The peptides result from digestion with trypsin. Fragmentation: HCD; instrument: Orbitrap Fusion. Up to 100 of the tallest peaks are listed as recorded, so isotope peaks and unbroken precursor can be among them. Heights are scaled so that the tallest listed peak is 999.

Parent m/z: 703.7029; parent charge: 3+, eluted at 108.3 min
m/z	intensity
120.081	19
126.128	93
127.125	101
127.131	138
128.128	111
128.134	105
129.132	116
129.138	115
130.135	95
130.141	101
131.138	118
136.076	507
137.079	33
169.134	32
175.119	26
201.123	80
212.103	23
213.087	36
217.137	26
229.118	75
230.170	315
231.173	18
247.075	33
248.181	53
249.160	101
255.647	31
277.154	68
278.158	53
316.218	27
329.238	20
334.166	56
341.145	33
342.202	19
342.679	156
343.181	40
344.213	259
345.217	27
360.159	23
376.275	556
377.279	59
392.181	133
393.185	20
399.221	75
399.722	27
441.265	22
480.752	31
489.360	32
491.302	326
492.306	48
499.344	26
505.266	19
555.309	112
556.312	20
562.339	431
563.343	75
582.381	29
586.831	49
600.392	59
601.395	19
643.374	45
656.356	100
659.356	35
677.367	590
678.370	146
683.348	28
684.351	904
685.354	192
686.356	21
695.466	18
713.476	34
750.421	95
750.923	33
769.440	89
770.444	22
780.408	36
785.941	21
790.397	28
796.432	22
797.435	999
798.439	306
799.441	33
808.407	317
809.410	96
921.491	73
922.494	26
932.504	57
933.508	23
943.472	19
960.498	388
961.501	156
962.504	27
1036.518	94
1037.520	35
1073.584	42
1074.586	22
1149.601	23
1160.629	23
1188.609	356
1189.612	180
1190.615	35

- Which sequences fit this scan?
  [TMT6plex]-NPNELYLDLMDADK[TMT6plex]
Probability: 99%
Also possible: none

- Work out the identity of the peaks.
  m/z 126.128: tag reporter
m/z 127.125: tag reporter
m/z 127.131: tag reporter
m/z 128.128: tag reporter
m/z 128.134: tag reporter
m/z 129.132: tag reporter
m/z 129.138: tag reporter
m/z 130.135: tag reporter
m/z 130.141: tag reporter
m/z 131.138: tag reporter
m/z 136.076: Imm-Y
m/z 137.079: Imm-Y M+1
m/z 201.123: int LD-CO
m/z 212.103: int PN
m/z 229.118: int LD
m/z 230.170: whole tag
m/z 231.173: whole tag M+1
m/z 247.075: int MD
m/z 249.160: int LY-CO
m/z 277.154: int LY
m/z 316.218: a1
m/z 341.145: int PNE
m/z 342.202: int LDL
m/z 344.213: b1
m/z 345.217: b1 M+1
m/z 360.159: int DLM
m/z 376.275: y1
m/z 377.279: y1 M+1
m/z 392.181: int YLD
m/z 393.185: int YLD M+1
m/z 441.265: b2
m/z 491.302: y2
m/z 492.306: y2 M+1
m/z 505.266: int LYLD
m/z 555.309: b3
m/z 556.312: b3 M+1
m/z 562.339: y3
m/z 563.343: y3 M+1
m/z 656.356: a4
m/z 659.356: y4-H2O
m/z 677.367: y4
m/z 678.370: y4 M+1
m/z 684.351: b4
m/z 685.354: b4 M+1
m/z 686.356: b4 M+2
m/z 769.440: a5
m/z 770.444: a5 M+1
m/z 780.408: b5-NH3
m/z 790.397: y5-H2O
m/z 797.435: b5
m/z 798.439: b5 M+1
m/z 799.441: b5 M+2
m/z 808.407: y5
m/z 809.410: y5 M+1
m/z 921.491: y6
m/z 922.494: y6 M+1
m/z 932.504: a6
m/z 933.508: a6 M+1
m/z 943.472: b6-NH3
m/z 960.498: b6
m/z 961.501: b6 M+1
m/z 962.504: b6 M+2
m/z 1036.518: y7
m/z 1037.520: y7 M+1
m/z 1073.584: b7
m/z 1074.586: b7 M+1
m/z 1149.601: y8
m/z 1188.609: b8
m/z 1189.612: b8 M+1
m/z 1190.615: b8 M+2

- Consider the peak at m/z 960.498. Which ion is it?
  At m/z 960.498 the ion is b6, which denotes the first 6 residues (NPNELY), charge 1+.

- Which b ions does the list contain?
  b1, b2, b3, b4, b5, b6, b7 and b8.